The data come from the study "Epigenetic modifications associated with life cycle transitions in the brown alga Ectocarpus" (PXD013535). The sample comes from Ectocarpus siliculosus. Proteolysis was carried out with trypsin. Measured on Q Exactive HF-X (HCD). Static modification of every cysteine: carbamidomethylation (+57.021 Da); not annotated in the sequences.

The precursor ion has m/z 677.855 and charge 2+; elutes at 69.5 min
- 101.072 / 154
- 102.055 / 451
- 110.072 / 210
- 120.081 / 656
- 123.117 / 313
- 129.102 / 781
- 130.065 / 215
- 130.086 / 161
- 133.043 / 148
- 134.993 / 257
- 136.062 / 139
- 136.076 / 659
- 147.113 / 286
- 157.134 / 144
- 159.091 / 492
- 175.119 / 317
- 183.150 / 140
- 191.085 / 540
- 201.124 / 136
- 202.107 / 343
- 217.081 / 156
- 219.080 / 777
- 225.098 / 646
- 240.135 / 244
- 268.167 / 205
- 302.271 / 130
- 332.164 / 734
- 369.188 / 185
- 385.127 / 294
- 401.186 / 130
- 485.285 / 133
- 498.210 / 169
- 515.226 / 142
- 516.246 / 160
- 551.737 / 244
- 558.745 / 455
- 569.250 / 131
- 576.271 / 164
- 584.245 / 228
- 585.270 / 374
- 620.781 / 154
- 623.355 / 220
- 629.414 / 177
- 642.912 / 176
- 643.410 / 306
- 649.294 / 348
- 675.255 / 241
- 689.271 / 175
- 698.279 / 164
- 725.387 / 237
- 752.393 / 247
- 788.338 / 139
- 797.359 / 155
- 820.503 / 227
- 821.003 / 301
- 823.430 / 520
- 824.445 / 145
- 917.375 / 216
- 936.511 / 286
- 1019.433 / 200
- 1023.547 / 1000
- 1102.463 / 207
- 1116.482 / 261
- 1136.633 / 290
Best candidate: M(+15.99)AISLAESTLFR
P(correct): 99%
Modifications: oxidation on M1
Calculated monoisotopic mass: 1353.6962 Da
Share of listed intensity explained: 34%
Bond coverage: 7 of 11
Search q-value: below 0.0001
From protein: Uncharacterized protein (Esi_0088_0019, D7G8A3)
Species: Ectocarpus siliculosus
Precursor neutral mass: 1353.695 Da
Order taken from the database: M1-A2, S8-F11
What each peak is: 175.119 y_1 | 623.355 y_5 | 752.393 y_6 | 823.430 y_7 | 936.511 y_8 | 1023.547 y_9 | 1136.633 y_10 | 219.080 b_2 | 332.164 b_3 | 268.167 b_3-64 | 401.186 b_4-18 | 191.085 a_2 | 102.055 imm. E | 120.081 imm. F